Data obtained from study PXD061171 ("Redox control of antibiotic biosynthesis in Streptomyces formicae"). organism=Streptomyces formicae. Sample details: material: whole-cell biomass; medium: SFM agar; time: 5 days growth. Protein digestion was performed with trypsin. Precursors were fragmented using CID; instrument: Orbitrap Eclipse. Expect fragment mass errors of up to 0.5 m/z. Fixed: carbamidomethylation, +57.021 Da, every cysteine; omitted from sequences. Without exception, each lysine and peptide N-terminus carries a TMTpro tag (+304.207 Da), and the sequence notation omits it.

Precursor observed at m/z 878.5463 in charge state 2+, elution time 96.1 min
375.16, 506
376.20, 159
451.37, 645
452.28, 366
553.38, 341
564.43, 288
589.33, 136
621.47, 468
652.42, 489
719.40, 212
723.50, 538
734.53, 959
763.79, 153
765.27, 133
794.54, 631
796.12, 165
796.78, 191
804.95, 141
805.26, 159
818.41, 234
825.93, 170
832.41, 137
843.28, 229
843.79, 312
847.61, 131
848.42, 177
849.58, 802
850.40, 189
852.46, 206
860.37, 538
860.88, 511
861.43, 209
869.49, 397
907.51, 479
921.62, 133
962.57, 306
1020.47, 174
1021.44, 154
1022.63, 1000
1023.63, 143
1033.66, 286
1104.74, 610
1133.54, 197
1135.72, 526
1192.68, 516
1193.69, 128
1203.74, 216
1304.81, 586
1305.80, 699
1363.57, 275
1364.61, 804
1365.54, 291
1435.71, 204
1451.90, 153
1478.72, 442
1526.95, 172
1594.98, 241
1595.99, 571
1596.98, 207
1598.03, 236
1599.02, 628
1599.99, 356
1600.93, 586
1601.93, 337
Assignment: FTVAAIDLGIK - 0.99
Chemical formula: C70[13C]14H140N14[15N]4O21
Theoretical neutral mass: 1755.0792 Da
Precursor mass error: -0.6 ppm
Matched intensity: 50%
Cleavages seen: 10 of 10
Organism: Streptomyces formicae
Neutral mass: 1755.078 Da
Fragment assignments: y1+ = 451.37, b2+ = 553.38, y2+ = 564.43, y3+ = 621.47, b3+ = 652.42, b4+ = 723.50, y4+ = 734.53, b5+ = 794.54, y5+ = 849.58, y5+ iso1 = 850.40, precursor-H2O++ = 869.49, b6+ = 907.51, y6+ = 962.57, b7+ = 1022.63, b7+ iso1 = 1023.63, y7+ = 1033.66, y8+ = 1104.74, b8+ = 1135.72, b9+ = 1192.68, b9+ iso1 = 1193.69, y9+ = 1203.74, y10+ = 1304.81, b10+ = 1305.80